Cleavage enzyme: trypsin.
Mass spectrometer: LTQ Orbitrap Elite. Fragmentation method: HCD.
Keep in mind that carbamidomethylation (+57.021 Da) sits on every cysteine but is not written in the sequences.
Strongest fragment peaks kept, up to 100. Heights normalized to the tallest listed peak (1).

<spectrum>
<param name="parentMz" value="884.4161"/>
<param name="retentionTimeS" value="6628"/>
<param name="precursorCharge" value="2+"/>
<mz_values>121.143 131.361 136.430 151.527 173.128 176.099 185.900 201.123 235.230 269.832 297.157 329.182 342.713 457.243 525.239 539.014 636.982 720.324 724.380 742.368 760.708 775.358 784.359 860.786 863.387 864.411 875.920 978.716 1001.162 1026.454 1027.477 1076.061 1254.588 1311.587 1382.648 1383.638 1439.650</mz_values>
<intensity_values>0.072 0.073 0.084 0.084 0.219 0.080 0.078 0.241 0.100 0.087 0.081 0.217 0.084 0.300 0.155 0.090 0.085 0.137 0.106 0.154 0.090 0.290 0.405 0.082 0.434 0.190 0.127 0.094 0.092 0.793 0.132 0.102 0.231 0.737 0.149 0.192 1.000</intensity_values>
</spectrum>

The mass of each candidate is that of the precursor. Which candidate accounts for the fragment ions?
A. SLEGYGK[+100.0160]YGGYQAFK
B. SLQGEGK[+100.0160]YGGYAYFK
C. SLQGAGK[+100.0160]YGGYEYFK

SLQGAGK[+100.0160]YGGYEYFK (C).

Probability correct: 0.90
Fragment assignments:
mz,ion
863.39,y7
1026.45,y8
1254.59,y9
1382.65,y11
1439.65,y12
720.32,y12^2
784.36,y13^2
201.12,b2
329.18,b3
457.24,b5
742.37,b7
1311.59,b12
775.36,y13-18^2
173.13,a2